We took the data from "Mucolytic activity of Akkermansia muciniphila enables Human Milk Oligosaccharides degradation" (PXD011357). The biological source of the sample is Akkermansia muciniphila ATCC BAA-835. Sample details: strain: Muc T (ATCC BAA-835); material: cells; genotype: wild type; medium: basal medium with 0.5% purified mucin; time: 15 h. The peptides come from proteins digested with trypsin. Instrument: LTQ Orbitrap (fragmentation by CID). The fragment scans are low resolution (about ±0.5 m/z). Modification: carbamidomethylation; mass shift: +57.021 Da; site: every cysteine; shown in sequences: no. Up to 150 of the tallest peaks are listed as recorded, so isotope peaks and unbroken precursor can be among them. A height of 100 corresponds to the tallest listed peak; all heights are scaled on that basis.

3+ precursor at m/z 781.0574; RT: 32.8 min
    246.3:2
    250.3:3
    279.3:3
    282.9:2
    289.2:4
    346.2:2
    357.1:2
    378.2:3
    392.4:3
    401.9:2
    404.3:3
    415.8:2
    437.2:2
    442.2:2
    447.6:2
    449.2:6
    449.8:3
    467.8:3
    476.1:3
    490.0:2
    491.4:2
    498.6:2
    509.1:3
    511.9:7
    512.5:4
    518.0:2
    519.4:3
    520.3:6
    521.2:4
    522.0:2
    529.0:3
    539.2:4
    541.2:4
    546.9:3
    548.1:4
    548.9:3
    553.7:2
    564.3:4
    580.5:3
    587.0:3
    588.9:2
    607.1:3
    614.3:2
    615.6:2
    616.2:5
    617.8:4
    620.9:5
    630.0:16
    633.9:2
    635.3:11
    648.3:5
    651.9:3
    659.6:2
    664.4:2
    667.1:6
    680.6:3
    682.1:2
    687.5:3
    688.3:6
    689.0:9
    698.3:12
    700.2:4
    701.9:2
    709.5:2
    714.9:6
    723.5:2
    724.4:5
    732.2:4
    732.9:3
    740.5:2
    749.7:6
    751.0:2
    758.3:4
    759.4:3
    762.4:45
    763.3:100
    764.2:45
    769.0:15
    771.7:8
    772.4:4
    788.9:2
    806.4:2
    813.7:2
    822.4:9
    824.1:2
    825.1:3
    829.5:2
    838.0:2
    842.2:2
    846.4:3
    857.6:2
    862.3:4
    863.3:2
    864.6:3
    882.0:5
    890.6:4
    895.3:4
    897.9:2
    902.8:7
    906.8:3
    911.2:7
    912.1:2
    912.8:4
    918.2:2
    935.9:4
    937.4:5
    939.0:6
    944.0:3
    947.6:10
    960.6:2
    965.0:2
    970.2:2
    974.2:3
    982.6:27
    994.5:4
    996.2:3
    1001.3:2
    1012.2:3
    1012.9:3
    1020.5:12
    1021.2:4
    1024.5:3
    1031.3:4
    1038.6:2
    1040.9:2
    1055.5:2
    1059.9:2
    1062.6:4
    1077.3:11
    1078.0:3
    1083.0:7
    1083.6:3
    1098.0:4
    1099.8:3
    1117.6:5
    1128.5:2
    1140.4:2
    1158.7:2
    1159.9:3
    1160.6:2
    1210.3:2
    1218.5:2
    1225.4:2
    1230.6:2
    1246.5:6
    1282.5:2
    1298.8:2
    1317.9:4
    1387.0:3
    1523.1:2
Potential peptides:
1) NIKDQVPQTAYSTDLFAACAK, probability 0.99
PTMs: only the fixed ones
Calculated monoisotopic mass: 2340.1420 Da
Protein: Sulfatase (Amuc_0451, B2UNH7)
Measured neutral mass: 2340.150 Da
Order not shown by the fragments: N1-D4, Q5-V6, P7-T9, S12-T13, D14-F16, C19-A20
Ion assignments: 378.2 -> y3 +CAK, 449.2 -> y4 +A, 520.3 -> y5 +A, 895.3 -> y8 +DLF, 1246.5 -> y11 +YST, 822.4 -> y15(2+), 935.9 -> y17(2+) +QV, 698.3 -> b6, 1024.5 -> b9 +PQT, 630.0 -> b11(2+) +AY, 982.6 -> b18(2+), 1098.0 -> b20(2+) +CA, 762.4 -> y7-H2O, 763.3 -> y7-NH3, 764.2 -> y7-NH3 13C